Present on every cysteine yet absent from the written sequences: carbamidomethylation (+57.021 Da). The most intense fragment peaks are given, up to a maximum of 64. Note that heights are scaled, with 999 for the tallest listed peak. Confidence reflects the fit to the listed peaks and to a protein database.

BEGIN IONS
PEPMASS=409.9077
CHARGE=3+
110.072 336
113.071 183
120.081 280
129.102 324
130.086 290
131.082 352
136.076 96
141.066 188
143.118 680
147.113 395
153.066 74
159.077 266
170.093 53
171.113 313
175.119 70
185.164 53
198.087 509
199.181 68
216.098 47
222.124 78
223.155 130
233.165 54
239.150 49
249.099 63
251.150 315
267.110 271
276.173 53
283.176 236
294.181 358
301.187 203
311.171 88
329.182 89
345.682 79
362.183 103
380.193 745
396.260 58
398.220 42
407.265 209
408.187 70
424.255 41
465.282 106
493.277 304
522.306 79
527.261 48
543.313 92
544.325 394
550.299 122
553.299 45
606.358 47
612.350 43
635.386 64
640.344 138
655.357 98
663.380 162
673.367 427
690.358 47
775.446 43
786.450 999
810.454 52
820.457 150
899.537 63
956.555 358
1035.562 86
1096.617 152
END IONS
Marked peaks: immonium H (110.072), immonium F (120.081), y1-H2O (129.102), y1-NH3 (130.086), GT-CO internal (131.082), GT-H2O internal (141.066), a2 (143.118), y1 (147.113), GT internal (159.077), b2 (171.113), GTG-H2O internal (198.087), GTG internal (216.098), HL-CO internal (223.155), EH-H2O internal (249.099), HL internal (251.150), EH internal (267.110), y2-H2O (276.173), y2 (294.181), a4 (301.187), b4-H2O (311.171), b4 (329.182), LEH-H2O internal (362.183), LEH internal (380.193), HLF internal (398.220), y3 (407.265), b5-H2O (424.255), ILEH internal (493.277), EHLF internal (527.261), y4 (544.325), y5-H2O (655.357), y5 (673.367), y6 (786.450), y7 (899.537), y8 (956.555), y10-H2O (1096.617)
Proposed sequence: IGTGILEHLFK (firm)
Modified residues: none
Elemental formula: C58H94N14O15
Precursor mass error: -0.8 ppm
Matched intensity: 79%
Backbone bonds with an ion: 9 of 10
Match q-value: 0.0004
Precursor neutral mass: 1226.701 Da
Order taken from the database: I1-G2

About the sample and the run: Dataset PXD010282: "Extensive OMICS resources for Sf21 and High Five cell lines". Species in the dataset: Spodoptera frugiperda and Trichoplusia ni. Recorded for this sample: strain: Sf21; material: cells; extract: tryptic peptides, high pH reversed-phase prefractionated; method: MaxQuant Andromeda peak list, HCD FTMS. The digestion used trypsin. Where isotope peaks gave a fragment's charge, it was converted to its singly charged m/z.